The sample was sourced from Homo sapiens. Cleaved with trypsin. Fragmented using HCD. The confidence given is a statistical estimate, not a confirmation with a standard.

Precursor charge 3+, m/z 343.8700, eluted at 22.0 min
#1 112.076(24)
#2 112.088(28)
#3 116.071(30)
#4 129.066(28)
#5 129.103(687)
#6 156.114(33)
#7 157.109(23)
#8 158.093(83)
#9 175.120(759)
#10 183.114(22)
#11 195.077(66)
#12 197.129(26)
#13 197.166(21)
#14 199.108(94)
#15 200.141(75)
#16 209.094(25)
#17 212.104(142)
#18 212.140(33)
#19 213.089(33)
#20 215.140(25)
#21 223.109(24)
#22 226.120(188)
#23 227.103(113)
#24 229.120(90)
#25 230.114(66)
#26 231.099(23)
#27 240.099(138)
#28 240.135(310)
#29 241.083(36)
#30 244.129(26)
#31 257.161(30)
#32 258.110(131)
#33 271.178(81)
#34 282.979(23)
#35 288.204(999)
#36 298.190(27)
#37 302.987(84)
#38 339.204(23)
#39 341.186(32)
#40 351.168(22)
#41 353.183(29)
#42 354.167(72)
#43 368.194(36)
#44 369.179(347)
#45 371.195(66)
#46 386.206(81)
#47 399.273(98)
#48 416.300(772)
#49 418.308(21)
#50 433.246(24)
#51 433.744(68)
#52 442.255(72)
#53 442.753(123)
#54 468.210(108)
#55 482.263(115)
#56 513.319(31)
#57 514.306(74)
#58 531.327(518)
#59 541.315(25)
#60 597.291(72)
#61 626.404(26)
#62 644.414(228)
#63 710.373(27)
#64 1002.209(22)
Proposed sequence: KQELDKLR
Estimated probability: 90%
Mods: none
Monoisotopic mass: 1028.5978 Da
Matched intensity: 69%
Source protein: Spindle assembly abnormal protein 6 homolog (SASS6, Q6UVJ0)
Organism: Homo sapiens
Measured neutral mass: 1028.588 Da
Residues whose order the peaks leave open: K1-Q2
What each peak is:
immonium R-NH3 112.088
y1-H2O 157.109
y1-NH3 158.093
y1 175.120
y3-NH3++ 200.141
int(LD) 229.120
int(QE-CO) 230.114
int(QE-H2O) 240.099
b2-NH3 240.135
int(DK) 244.129
b2 257.161
int(QE) 258.110
y2-NH3 271.178
y2 288.204
int(QEL-H2O) 353.183
b3-H2O 368.194
b3-NH3 369.179
int(QEL) 371.195
b3 386.206
y3-NH3 399.273
y3 416.300
y7-H2O++ 442.255
b4-NH3 482.263
y4-H2O 513.319
y4-NH3 514.306
y4 531.327
b5-NH3 597.291
y5-H2O 626.404
y5 644.414